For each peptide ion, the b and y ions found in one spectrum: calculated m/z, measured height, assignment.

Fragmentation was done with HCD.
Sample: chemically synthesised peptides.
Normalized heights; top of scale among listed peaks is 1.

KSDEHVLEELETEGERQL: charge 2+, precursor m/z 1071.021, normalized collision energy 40
132.102/0.04 <y(1)>
216.134/0.06 <b(2)>
260.160/0.08 <y(2)>
331.161/0.25 <b(3)>
416.262/0.47 <y(3)>
460.204/0.17 <b(4)>
545.304/0.10 <y(4)>
597.263/1.00 <b(5)>
602.326/0.83 <y(5)>
696.331/0.49 <b(6)>
731.368/0.18 <y(6)>
809.415/0.11 <b(7)>
832.416/0.57 <y(7)>
938.458/0.09 <b(8)>
961.458/0.39 <y(8)>
1067.500/0.04 <b(9)>
1074.543/0.46 <y(9)>
1203.585/0.32 <y(10)>
1332.628/0.48 <y(11)>
1445.712/0.47 <y(12)>
1544.780/0.11 <y(13)>

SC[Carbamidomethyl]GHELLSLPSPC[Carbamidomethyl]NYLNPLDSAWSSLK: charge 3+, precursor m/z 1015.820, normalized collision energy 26
147.113/0.04 <y(1)>
260.197/0.01 <y(2)>
347.229/0.06 <y(3)>
434.261/0.15 <y(4)>
552.290/0.21 <y(10)++>
571.193/0.09 <b(5)>
609.312/0.09 <y(11)++>
620.340/0.11 <y(5)>
684.277/0.18 <b(6)>
691.377/0.04 <y(6)>
776.848/0.06 <b(14)++>
778.409/0.16 <y(7)>
797.361/0.35 <b(7)>
858.379/0.26 <b(15)++>
884.393/0.25 <b(8)>
893.436/0.17 <y(8)>
914.921/0.07 <b(16)++>
932.949/0.40 <y(16)++>
971.943/0.06 <b(17)++>
997.477/0.62 <b(9)>
1006.520/0.07 <y(9)>
1024.991/0.34 <y(18)++>
1081.533/0.05 <y(19)++>
1103.573/1.00 <y(10)>
1181.562/0.26 <b(11)>
1217.616/0.56 <y(11)>
1330.700/0.25 <y(12)>
1493.763/0.06 <y(13)>
1607.806/0.02 <y(14)>

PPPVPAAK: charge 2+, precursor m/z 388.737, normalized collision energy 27
147.113/0.06 <y(1)>
195.113/0.06 <b(2)>
218.150/0.03 <y(2)>
291.684/0.06 <y(6)++>
340.211/1.00 <y(7)++>
386.240/0.28 <y(4)>
391.234/0.06 <b(4)>
485.308/0.02 <y(5)>
559.324/0.03 <b(6)>
582.361/0.36 <y(6)>
630.361/0.03 <b(7)>
679.414/0.30 <y(7)>

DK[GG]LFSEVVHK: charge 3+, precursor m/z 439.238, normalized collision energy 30
147.113/0.17 <y(1)>
192.124/0.03 <y(3)++>
241.658/0.11 <y(4)++>
284.172/0.67 <y(2)>
306.179/0.02 <y(5)++>
349.695/0.18 <y(6)++>
353.182/0.01 <b(5)++>
358.172/0.31 <b(2)>
383.240/0.48 <y(3)>
423.229/0.19 <y(7)++>
471.256/0.61 <b(3)>
479.771/0.16 <y(8)++>
482.309/0.51 <y(4)>
600.840/0.02 <y(9)++>
611.351/0.35 <y(5)>
618.325/0.11 <b(4)>
698.383/1.00 <y(6)>
705.357/0.05 <b(5)>
834.399/0.06 <b(6)>
845.452/0.31 <y(7)>
958.536/0.11 <y(8)>

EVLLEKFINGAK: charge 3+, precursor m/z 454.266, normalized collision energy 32
138.089/0.04 <y(3)++>
147.113/0.42 <y(1)>
195.111/0.02 <y(4)++>
218.150/0.06 <y(2)>
229.118/0.18 <b(2)>
275.171/0.24 <y(3)>
325.187/0.04 <y(6)++>
389.214/0.57 <y(4)>
453.756/0.21 <y(8)++>
502.298/0.46 <y(5)>
510.298/0.56 <y(9)++>
566.840/0.32 <y(10)++>
649.367/1.00 <y(6)>
777.462/0.42 <y(7)>
906.504/0.36 <y(8)>
1019.588/0.05 <y(9)>

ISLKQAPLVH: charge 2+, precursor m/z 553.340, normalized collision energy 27
156.077/1.00 <y(1)>
201.123/0.09 <b(2)>
255.145/0.15 <y(2)>
396.740/0.15 <y(7)++>
442.302/0.03 <b(4)>
453.282/0.15 <y(8)++>
465.282/0.21 <y(4)>
496.798/0.33 <y(9)++>
536.319/0.18 <y(5)>
570.361/0.09 <b(5)>
641.398/0.15 <b(6)>
664.378/0.21 <y(6)>
792.473/0.15 <y(7)>
851.535/0.12 <b(8)>
905.557/0.09 <y(8)>
950.603/0.42 <b(9)>
992.589/0.06 <y(9)>

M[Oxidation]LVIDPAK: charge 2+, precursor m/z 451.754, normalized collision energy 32
147.113/0.18 <y(1)>
218.150/0.09 <y(2)>
261.127/0.18 <b(2)>
315.203/1.00 <y(3)>
360.195/0.22 <b(3)>
430.230/0.15 <y(4)>
543.314/0.20 <y(5)>
588.306/0.02 <b(5)>
642.382/0.28 <y(6)>
755.466/0.06 <y(7)>

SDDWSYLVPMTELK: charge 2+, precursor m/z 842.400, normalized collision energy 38
147.113/0.07 <y(1)>
203.066/0.17 <b(2)>
260.197/0.14 <y(2)>
318.093/0.30 <b(3)>
389.239/0.07 <y(3)>
490.287/0.21 <y(4)>
504.173/0.05 <b(4)>
591.205/0.04 <b(5)>
621.328/0.06 <y(5)>
718.380/1.00 <y(6)>
754.268/0.02 <b(6)>
817.449/0.19 <y(7)>
930.533/0.08 <y(8)>
1093.596/0.05 <y(9)>
1180.628/0.05 <y(10)>

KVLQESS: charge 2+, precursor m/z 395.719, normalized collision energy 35
106.050/1.00 <y(1)>
193.082/0.48 <y(2)>
228.171/0.15 <b(2)>
235.160/0.05 <b(4)++>
341.255/0.33 <b(3)>
469.313/0.23 <b(4)>
598.356/0.23 <b(5)>
685.388/0.05 <b(6)>

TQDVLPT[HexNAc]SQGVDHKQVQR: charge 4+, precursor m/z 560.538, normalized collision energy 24
230.114/1.00 <b(2)>
345.140/0.45 <b(3)>
398.233/0.09 <y(6)++>
427.893/0.02 <y(11)+++>
444.209/0.56 <b(4)>
530.305/0.04 <y(4)>
533.791/0.12 <y(9)++>
557.293/0.50 <b(5)>
561.620/0.08 <y(13)+++>
597.821/0.08 <y(10)++>
641.337/0.17 <y(11)++>
654.346/0.07 <b(6)>
795.458/0.04 <y(6)>
841.926/0.03 <y(13)++>